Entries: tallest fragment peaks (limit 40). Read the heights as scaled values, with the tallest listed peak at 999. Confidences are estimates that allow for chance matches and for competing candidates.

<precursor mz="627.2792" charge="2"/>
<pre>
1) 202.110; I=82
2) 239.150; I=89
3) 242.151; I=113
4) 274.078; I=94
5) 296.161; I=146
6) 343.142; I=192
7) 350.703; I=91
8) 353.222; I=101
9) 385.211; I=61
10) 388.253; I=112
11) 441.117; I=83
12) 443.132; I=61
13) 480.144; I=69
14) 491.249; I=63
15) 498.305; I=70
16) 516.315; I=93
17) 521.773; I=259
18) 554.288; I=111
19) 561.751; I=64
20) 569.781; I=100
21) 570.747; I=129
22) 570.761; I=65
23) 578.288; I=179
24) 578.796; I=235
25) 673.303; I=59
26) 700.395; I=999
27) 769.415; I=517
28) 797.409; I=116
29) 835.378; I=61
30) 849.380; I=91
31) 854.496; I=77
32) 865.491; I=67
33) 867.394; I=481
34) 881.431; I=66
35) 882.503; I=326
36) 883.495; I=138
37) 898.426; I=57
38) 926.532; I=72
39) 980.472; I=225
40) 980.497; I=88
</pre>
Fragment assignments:
- 388.253: y3
- 516.315: y4
- 700.395: y6
- 350.703: y6(2+)
- 867.394: y7
- 980.472: y8
- 570.761: y9(2+)
- 498.305: y4-H2O
- 769.415: y7-H3PO4
- 849.380: y7-H2O
- 385.211: y7-H3PO4(2+)
- 882.503: y8-H3PO4
- 521.773: y9-H3PO4(2+)
- 561.751: y9-H2O(2+)
- 881.431: b8-H3PO4
- 578.288: prec-H3PO4(2+)
- 242.151: internal QL
- 441.117: internal C[Carbamidomethyl]LS[Phospho]
- 480.144: internal S[Phospho]PSQ
- 554.288: internal PSQLQ
Candidate: [Acetyl]-AC[Carbamidomethyl]LS[Phospho]PSQLQK
Confidence: very high
Formula: C49H85N14O20PS
Theoretical neutral mass: 1252.5523 Da
Precursor mass error: -6.7 ppm
Share of listed intensity explained: 67%
Bonds covered: 6 of 9
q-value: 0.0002
Protein: Phytanoyl-CoA dioxygenase domain-containing protein 1 (PHYHD1, Q5SRE7)
Position in protein: 2-11
Precursor neutral mass: 1252.544 Da
Order not shown by the fragments: P5-S6, L8-K10

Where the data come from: Biological source: Homo sapiens. For digestion, trypsin was used. These spectra were measured on autoflex.